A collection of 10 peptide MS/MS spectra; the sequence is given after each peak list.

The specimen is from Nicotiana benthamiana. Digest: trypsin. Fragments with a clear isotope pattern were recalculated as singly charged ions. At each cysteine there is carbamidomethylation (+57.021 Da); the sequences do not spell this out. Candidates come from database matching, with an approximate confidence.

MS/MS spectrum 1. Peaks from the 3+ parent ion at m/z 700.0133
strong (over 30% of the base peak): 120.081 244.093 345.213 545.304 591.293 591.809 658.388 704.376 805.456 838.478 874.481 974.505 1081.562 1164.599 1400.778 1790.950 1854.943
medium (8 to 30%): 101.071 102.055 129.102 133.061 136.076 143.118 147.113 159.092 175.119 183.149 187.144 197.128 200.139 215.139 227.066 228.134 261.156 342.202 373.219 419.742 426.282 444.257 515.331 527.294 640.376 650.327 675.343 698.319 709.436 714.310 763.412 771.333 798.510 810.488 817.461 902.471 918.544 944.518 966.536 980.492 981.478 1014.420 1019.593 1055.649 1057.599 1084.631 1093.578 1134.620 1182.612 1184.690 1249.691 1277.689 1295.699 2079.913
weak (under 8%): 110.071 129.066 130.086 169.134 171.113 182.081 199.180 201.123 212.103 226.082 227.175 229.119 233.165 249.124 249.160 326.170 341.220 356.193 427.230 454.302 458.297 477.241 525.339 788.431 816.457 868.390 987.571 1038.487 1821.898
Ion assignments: y1 +R (175.119) | y3 +PT (373.219) | y4 +A (444.257) | y5 +M(ox) (591.293) | y6 +I (704.376) | y7 +L (817.461) | y8 +G (874.481) | y9 +I (987.571) | y18 (1854.943) | b2 +DQ (244.093) | b6 (698.319) | b10 (1014.420) | y3-NH3 (356.193) | y4-NH3 (427.230) | y5-CH4SO (527.294) | y6-CH4SO (640.376) | y8-CH4SO (810.488) | y13-CH4SO (1249.691) | y18-CH4SO (1790.950) | b2-H2O (226.082) | b2-NH3 (227.066) | imm. Q (101.071)
ID: DQPPLM(ox)SGDGPIGLIM(ox)APTR
Confidence: 0.99
Alternative assignments: n/a
Precursor mass error: -2.6 ppm

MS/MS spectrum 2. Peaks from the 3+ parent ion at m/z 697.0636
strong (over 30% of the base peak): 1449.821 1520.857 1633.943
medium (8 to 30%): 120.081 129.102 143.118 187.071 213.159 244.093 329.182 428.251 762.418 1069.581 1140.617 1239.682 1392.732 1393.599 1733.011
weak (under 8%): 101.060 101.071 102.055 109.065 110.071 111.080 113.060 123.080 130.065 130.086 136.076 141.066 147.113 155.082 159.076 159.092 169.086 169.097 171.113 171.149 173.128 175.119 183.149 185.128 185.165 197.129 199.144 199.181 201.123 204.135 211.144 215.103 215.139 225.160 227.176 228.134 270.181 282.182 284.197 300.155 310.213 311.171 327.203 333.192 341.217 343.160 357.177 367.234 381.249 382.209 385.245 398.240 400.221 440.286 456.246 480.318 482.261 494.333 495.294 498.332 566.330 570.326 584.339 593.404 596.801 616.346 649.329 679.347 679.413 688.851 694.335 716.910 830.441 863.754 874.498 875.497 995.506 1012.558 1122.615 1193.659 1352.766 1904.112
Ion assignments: y1 +K (147.113) | y2 +W (333.192) | y6 (649.329) | y7 +L (762.418) | y8 +L (875.497) | y9 +H (1012.558) | y10 +G (1069.581) | y11 +A (1140.617) | y12 +V (1239.682) | y13 +L (1352.766) | y14 +P (1449.821) | y15 +A (1520.857) | y16 +I (1633.943) | y17 +V (1733.011) | b2 +GE (187.071) | b3 +G (244.093) | b4 +I (357.177) | b5 +V (456.246) | y1-H2O (129.102) | y1-NH3 (130.086) | y11-H2O (1122.615) | a2 (159.076) | a4 (329.182) | a5 (428.251) | internal GI-CO (143.118) | internal AP (169.097) | internal GI (171.113) | internal PL-CO (183.149) | internal IA (185.128) | internal IV-CO (185.165) | internal LL-CO (199.181) | internal PL (211.144) | internal IV (213.159) | internal LL (227.176) | internal VAG (228.134) | internal GIV (270.181) | internal IAP (282.182) | internal VIA (284.197) | internal EGI (300.155) | internal PLV (310.213) | internal LVAG (341.217) | internal VIAP (381.249) | imm. E (102.055) | imm. H (110.071) | imm. W (159.092)
ID: GEGIVIAPLVAGHLLGGTTWK
Confidence: 0.99
Alternative assignments: n/a
Precursor mass error: -2.0 ppm

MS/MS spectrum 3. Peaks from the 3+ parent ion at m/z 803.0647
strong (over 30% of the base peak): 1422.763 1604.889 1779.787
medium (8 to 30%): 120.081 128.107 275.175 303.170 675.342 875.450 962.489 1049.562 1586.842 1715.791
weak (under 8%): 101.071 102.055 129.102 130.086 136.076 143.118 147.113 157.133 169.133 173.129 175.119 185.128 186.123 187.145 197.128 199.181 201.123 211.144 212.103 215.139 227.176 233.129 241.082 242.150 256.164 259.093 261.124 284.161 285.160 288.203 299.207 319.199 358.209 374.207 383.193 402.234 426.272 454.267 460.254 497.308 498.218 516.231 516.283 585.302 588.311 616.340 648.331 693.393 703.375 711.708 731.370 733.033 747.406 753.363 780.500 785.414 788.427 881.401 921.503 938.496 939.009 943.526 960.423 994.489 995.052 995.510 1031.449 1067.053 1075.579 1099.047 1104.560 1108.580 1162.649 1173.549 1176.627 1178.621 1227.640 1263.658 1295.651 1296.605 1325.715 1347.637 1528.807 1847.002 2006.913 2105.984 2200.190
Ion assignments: y1 +R (175.119) | y2 +L (288.203) | y4 +GD (460.254) | y5 +Q (588.311) | y6 +S (675.342) | y7 +I (788.427) | y8 +S (875.450) | y9 +S (962.489) | y10 +L (1075.579) | y11 +T (1176.627) | y12 +S (1263.658) | b2 +EE (259.093) | b5 +GLS (516.231) | b9 (960.423) | b10 +A (1031.449) | b2-H2O (241.082) | b5-H2O (498.218) | a1 (102.055) | imm. Q (101.071)
ID: EEGLSLDSEALSTLSSISQGDLR
Confidence: 0.99
Alternative assignments: n/a
Precursor mass error: -1.6 ppm

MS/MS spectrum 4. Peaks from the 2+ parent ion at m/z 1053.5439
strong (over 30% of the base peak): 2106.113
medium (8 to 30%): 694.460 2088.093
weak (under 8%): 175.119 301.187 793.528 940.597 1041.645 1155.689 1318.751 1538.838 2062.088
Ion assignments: y1 +R (175.119) | y6 (694.460) | y7 +V (793.528) | y8 +F (940.597) | y9 +T (1041.645) | y10 +N (1155.689) | y11 +Y (1318.751) | y13 +GY (1538.838)
ID: SYIGM(ox)GYYNTFVPPVILR
Confidence: 0.90
Alternative assignments: n/a
Precursor mass error: +3.6 ppm

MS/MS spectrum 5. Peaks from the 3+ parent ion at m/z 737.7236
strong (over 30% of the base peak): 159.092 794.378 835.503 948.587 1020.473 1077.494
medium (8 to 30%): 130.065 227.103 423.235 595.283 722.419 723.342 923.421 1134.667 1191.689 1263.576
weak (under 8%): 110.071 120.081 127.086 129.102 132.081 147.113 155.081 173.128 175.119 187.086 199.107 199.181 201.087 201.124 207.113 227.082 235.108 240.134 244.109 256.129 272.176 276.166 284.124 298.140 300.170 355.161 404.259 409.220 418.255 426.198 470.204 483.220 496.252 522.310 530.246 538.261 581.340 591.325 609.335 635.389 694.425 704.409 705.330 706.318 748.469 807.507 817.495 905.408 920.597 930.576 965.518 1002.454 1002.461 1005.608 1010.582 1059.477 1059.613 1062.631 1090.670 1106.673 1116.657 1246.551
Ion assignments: y1 +R (175.119) | y2 +P (272.176) | y4 +HI (522.310) | y5 +I (635.389) | y6 +I (748.469) | y7 +S (835.503) | y7(2+) (418.255) | y7-H2O (817.495) | b12-H2O(2+) (723.342) | imm. H (110.071) | imm. F (120.081) | imm. W (159.092)
ID: VQAFLAHFM(ox)EWSIIHIPR
Confidence: 0.90
Alternative assignments: n/a
Precursor mass error: +1.4 ppm
Protein match: Uncharacterized protein LOC142170360 (LOC142170360, A0AC58STS3)
Protein positions: 166-183

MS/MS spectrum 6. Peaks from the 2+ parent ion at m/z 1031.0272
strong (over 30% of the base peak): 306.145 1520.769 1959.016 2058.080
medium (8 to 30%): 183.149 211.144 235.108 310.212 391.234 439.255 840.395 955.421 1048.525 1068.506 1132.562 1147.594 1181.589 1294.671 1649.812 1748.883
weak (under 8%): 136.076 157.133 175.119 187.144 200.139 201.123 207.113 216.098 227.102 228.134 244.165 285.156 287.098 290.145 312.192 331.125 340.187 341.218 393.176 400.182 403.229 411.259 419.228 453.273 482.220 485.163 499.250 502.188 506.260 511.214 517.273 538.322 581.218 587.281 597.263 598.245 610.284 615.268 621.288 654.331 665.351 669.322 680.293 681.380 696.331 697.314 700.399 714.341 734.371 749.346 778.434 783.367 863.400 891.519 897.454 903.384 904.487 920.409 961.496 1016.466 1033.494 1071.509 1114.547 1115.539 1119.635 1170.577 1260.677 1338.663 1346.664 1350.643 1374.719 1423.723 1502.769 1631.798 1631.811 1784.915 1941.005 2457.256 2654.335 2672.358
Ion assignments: y1 +R (175.119) | y8 (961.496) | y9 +S (1048.525) | y10 +V (1147.594) | y11 +L (1260.677) | y12 +N (1374.719) | y13 +Q (1502.769) | b6-H2O (669.322) | b7-H2O (783.367) | a2 (187.144)
ID: TISEQQNLVSSLEQDLTR
Confidence: 0.90
Alternative assignments: n/a
Precursor mass error: +0.6 ppm

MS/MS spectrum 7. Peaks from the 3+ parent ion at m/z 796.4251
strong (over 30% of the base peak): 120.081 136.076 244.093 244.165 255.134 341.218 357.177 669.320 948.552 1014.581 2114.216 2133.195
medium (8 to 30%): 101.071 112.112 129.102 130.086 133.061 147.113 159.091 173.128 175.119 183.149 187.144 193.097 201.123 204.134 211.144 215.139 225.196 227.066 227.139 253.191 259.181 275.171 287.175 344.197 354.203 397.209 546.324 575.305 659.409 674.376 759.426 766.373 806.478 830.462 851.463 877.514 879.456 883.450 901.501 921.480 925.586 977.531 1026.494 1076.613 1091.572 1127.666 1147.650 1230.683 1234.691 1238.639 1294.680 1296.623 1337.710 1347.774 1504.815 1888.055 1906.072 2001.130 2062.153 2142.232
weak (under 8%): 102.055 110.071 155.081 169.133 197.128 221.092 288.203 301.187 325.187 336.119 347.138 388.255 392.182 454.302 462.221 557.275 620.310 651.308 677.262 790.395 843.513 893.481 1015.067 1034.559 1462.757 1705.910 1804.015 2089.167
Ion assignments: y1 +K (147.113) | y2 +G (204.134) | y3 +A (275.171) | y4 +L (388.255) | y6 +SA (546.324) | y7 +L (659.409) | y8 +F (806.478) | y9 +A (877.514) | y10 +A (948.552) | y11 +Q (1076.613) | y12 +A (1147.650) | y13 +M(ox) (1294.680) | y15 +PI (1504.815) | b2 +LT (215.139) | b9 (883.450) | y1-H2O (129.102) | y1-NH3 (130.086) | y13-CH4SO (1230.683) | b2-H2O (197.128) | a2 (187.144) | internal NPI (325.187) | internal M(ox)AQ (347.138) | internal PLAD (397.209) | internal PIM(ox)AQ (557.275) | imm. Q (101.071) | imm. F (120.081)
ID: LTPLADASNPIM(ox)AQAAFLSALAGK
Confidence: 0.99
Alternative assignments: n/a
Precursor mass error: -1.3 ppm

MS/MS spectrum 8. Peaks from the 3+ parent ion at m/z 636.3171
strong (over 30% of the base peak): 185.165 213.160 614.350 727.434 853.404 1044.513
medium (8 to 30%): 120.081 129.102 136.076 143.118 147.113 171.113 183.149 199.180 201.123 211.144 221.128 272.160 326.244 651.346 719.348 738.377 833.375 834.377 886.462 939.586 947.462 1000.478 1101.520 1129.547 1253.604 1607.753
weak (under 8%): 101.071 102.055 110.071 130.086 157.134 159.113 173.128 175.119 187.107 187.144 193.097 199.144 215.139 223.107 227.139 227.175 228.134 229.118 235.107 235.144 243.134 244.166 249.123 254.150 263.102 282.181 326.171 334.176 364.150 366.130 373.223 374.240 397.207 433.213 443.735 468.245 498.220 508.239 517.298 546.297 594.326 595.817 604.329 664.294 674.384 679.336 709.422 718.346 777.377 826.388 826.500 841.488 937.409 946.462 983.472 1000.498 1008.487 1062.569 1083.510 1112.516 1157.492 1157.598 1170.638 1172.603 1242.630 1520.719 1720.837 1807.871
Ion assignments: y1 +R (175.119) | y5 (674.384) | y7 +PD (886.462) | y7(2+) (443.735) | y8 +N (1000.498) | y9 +E (1129.547) | y10 +L (1242.630) | y11(2+) +D (679.336) | y12 +Y (1520.719) | y13 +S (1607.753) | y14 +I (1720.837) | y15 +S (1807.871) | b2 +VS (187.107) | y8-NH3 (983.472) | y9-NH3 (1112.516) | b3-H2O (282.181) | a2 (159.113) | imm. E (102.055) | imm. Y (136.076)
ID: VSISYDLENPDIEKER
Confidence: 0.90
Alternative assignments: n/a
Precursor mass error: -1.3 ppm

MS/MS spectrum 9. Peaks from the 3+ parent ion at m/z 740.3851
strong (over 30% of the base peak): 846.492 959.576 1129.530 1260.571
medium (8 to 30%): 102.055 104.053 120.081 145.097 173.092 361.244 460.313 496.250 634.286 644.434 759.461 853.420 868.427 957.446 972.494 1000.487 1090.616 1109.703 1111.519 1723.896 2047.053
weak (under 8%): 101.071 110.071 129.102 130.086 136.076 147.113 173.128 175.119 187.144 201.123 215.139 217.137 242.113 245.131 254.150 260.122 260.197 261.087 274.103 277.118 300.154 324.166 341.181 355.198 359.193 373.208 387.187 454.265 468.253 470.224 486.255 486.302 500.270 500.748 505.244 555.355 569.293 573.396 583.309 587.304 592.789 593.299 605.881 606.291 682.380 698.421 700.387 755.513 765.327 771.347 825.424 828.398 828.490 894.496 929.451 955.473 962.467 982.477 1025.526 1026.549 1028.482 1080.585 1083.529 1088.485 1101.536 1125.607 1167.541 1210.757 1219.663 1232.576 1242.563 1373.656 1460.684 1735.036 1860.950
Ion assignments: y1 +K (147.113) | y2 +L (260.197) | y3 +T (361.244) | y4 +V (460.313) | y5 +I (573.396) | y6 +A (644.434) | y7 +D (759.461) | y8 +S (846.492) | y9 +I (959.576) | y10 +M (1090.616) | y11 +E (1219.663) | y15 (1723.896) | y16 +H (1860.950) | y18 +SV (2047.053) | b2 +TA (173.092) | b3 +S (260.122) | b4 +V (359.193) | b5 +H (496.250) | b6 +P (593.299) | b8 +PY (853.420) | b9 +F (1000.487) | b9(2+) (500.748) | b10 +E (1129.530) | b11 +M (1260.571) | b12 +I (1373.656) | b13 +S (1460.684) | y1-H2O (129.102) | y1-NH3 (130.086) | b3-H2O (242.113) | b4-H2O (341.181) | b9-H2O (982.477) | b10-H2O (1111.519) | b11-H2O (1242.563) | a2 (145.097) | a5 (468.253) | a8 (825.424) | a9 (972.494) | a10 (1101.536) | a11 (1232.576) | internal IS-CO (173.128) | internal TL-CO (187.144) | internal IS (201.123) | internal TL (215.139) | internal MI-CO (217.137) | internal MI (245.131) | internal SDA (274.103) | internal FE (277.118) | internal DAI (300.154) | internal SVH (324.166) | internal ISDA (387.187) | internal PPYF (505.244) | internal PPYFE (634.286) | internal PPYFEM (765.327) | imm. E (102.055) | imm. M (104.053) | imm. H (110.071) | imm. F (120.081) | imm. Y (136.076)
ID: TASVHPPYFEMISDAIVTLK
Confidence: 0.99
Alternative assignments: n/a
Precursor mass error: -0.4 ppm

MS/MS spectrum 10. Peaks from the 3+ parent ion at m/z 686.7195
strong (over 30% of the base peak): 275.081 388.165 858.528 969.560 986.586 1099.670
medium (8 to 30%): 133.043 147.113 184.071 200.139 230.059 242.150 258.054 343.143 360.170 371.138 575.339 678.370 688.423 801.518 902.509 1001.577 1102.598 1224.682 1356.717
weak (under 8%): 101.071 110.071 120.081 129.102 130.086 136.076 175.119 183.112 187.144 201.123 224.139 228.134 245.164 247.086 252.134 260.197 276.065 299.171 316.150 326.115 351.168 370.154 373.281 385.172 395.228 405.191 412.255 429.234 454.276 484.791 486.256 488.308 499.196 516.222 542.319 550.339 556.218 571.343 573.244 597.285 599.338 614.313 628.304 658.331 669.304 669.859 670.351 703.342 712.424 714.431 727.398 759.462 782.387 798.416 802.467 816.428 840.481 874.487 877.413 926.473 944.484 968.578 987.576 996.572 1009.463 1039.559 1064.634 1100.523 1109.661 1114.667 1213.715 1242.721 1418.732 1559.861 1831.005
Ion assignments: y1 +K (147.113) | y4 +HVA (454.276) | y6 +FI (714.431) | y8 +TS (902.509) | y9 +V (1001.577) | y10 +L (1114.667) | y11 +Q (1242.721) | y14 +M(ox)GL (1559.861) | y17 +ASL (1831.005) | b2 +QV (228.134) | b3 +A (299.171) | b7 (703.342) | b8 +L (816.428) | b9 +Q (944.484) | y1-H2O (129.102) | y1-NH3 (130.086) | y2-NH3 (201.123) | y5-NH3 (550.339) | b8-H2O (798.416) | b9-H2O (926.473) | b10-H2O (1039.559) | a1 (101.071) | a2 (200.139) | imm. H (110.071) | imm. F (120.081)
ID: QVASLM(ox)GLQLVTSFIHVAK
Confidence: 0.85
Alternative assignments: something else - 0.15
Precursor mass error: +1.1 ppm